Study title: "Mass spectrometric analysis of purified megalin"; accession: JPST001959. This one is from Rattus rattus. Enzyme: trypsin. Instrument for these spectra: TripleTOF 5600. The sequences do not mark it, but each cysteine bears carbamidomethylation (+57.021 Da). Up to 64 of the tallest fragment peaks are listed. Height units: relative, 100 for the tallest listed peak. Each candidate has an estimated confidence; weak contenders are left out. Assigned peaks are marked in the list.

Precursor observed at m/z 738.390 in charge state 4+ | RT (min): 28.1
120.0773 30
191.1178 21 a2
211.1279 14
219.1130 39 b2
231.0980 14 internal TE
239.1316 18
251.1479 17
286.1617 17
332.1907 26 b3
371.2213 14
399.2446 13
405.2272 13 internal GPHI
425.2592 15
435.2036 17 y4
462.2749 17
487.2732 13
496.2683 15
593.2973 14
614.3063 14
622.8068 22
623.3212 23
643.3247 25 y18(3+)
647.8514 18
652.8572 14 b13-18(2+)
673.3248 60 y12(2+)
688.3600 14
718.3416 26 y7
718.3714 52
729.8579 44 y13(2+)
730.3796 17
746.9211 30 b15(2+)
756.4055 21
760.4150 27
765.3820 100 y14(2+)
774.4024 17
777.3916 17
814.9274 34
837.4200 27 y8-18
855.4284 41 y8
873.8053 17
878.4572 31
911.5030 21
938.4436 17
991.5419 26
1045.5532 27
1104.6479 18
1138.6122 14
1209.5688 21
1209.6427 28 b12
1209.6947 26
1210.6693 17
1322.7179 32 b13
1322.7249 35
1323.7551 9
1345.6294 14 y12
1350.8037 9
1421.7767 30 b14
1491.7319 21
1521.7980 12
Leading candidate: AFLTGPHISVADLVAITELM[Oxidation]HPVSAGCK - highly likely, 90%
Modified residues: oxidation on M20
Chemical formula: C131H212N34O39S2
From protein: glutathione transferase (Gstt3, A0A8I6GKZ0)
Location: 213-240
Observed mass: 2949.531 Da